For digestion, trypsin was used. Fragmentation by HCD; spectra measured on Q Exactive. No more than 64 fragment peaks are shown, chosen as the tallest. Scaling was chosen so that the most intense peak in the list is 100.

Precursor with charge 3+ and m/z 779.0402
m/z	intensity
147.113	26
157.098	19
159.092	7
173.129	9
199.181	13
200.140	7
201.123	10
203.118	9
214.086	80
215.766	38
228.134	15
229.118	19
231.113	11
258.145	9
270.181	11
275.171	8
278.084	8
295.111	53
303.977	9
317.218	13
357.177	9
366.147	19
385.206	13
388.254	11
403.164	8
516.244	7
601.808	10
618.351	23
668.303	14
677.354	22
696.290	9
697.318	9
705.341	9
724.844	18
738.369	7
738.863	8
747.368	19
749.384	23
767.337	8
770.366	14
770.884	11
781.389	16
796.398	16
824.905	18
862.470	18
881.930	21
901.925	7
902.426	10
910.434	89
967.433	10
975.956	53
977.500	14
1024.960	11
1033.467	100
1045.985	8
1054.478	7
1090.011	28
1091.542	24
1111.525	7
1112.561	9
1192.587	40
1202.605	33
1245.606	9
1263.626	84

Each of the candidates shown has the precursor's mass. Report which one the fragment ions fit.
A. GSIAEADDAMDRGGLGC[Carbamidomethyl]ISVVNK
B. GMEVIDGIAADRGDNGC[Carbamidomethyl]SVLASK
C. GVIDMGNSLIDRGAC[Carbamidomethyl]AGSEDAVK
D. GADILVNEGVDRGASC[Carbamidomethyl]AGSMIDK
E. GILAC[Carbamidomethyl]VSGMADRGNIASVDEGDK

Candidate C: GVIDMGNSLIDRGAC[Carbamidomethyl]AGSEDAVK. Matches (b and y ions) = 2 for A, 2 for B, 16 for C, 2 for D and 1 for E.

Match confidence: very high
Ions assigned: {"147.113": "y1", "157.098": "b2", "270.181": "b3", "317.218": "y3", "385.206": "b4", "516.244": "b5", "668.303": "y13²⁺", "705.341": "y7", "724.844": "y14²⁺", "781.389": "y15²⁺", "824.905": "y16²⁺", "881.930": "y17²⁺", "901.925": "y18-NH3²⁺", "902.426": "y18-NH3²⁺ isotope", "910.434": "y18²⁺", "967.433": "y19-NH3²⁺", "975.956": "y19²⁺", "1024.960": "y20-NH3²⁺", "1033.467": "y20²⁺", "1090.011": "y21²⁺"}
Further peaks fit a co-eluting peptide: FM[Oxidation]ATNDLMTELQK (2+), giving y2 275.171, b2 295.111, b3 366.147, y3 388.254, y6 749.384, y7 862.470, y8 977.500, y9 1091.542, y10 1192.587, y11 1263.626